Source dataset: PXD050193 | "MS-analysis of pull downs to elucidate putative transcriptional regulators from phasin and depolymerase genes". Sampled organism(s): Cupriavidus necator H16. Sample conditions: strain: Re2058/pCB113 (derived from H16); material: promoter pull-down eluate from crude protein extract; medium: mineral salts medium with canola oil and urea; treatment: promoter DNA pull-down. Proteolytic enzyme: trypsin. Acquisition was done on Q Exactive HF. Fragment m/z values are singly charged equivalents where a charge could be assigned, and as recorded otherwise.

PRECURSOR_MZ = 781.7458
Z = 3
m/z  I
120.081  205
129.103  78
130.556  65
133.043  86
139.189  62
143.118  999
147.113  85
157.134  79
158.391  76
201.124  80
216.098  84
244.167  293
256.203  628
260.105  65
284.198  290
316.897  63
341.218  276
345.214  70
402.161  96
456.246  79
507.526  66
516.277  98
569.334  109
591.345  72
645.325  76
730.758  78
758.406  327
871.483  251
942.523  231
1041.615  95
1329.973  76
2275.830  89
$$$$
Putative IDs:
#1 [Carbamidomethyl]-IIGIDLGTTNSC[Carbamidomethyl]VAILEGNTPK (confidence 70%)
#2 something else (confidence 30%)
Fragment annotation:
a1	143.118
a2	256.203
y7	758.406
y2	244.167
b2	284.198
b3	341.218
y8	871.483
y9	942.523
b5	569.334
y5	516.277
internal EGNT	402.161
imm. C(cam)	133.043
y1	147.113
internal TN	216.098
y1-H2O	129.103
y6	645.325
y3	345.214
internal C[Carbamidomethyl]V	260.105